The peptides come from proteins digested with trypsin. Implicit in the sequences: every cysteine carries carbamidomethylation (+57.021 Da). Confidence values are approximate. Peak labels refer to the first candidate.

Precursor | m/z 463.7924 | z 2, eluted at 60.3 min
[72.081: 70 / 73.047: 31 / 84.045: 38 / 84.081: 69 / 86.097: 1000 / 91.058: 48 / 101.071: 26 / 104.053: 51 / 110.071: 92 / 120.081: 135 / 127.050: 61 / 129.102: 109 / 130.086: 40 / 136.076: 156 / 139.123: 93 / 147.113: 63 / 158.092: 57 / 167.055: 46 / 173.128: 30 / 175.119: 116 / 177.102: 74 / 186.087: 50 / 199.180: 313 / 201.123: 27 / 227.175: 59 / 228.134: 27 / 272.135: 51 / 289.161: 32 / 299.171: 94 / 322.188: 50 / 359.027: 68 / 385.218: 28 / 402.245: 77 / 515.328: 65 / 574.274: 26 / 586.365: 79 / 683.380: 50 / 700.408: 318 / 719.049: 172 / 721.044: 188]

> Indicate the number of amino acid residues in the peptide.
Residues: 8.

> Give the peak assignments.
- imm. L/I, 86.097
- y6, 700.408
- a2, 199.180
- y1, 175.119
- internal INA, 299.171
- y5, 586.365
- y3, 402.245
- y4, 515.328
- b2, 227.175
- y1-NH3, 158.092
- y2-NH3, 272.135
- y6-NH3, 683.380
- internal NA, 186.087
- y2, 289.161
- y3-NH3, 385.218
- internal IN, 228.134

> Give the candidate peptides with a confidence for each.
LINAIINR (almost certain)